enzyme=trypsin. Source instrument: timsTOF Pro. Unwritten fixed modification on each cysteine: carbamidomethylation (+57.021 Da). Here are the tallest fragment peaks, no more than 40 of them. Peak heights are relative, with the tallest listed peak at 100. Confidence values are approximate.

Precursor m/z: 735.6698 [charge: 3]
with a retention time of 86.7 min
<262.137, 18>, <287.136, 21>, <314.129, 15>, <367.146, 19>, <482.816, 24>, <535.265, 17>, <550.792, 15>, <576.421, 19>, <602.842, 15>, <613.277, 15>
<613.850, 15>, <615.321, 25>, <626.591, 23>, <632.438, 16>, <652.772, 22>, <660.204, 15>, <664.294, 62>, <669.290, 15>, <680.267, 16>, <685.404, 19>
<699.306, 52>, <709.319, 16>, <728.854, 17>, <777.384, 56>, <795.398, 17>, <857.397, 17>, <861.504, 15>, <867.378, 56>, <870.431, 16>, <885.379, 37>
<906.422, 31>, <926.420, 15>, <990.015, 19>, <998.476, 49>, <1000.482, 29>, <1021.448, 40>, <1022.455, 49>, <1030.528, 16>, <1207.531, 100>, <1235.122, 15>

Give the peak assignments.
1207.531 (y9), 664.294 (y5), 867.378 (b7-H2O), 777.384 (y6), 699.306 (b6), 998.476 (b8), 1022.455 (y8 isotope), 1021.448 (y8), 885.379 (b7), 906.422 (y7), 262.137 (y2), 535.265 (y4), 857.397 (a7)

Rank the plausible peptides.
THFPESWLWDEIELCDK
Confidence in the match: 99%

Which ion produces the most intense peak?
m/z 1207.531 is due to y9, that is, the last 9 residues (WDEIELCDK), charge 1+.

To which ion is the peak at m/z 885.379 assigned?
m/z 885.379 is labelled b7, which refers to the first 7 residues (THFPESW), charge 1+.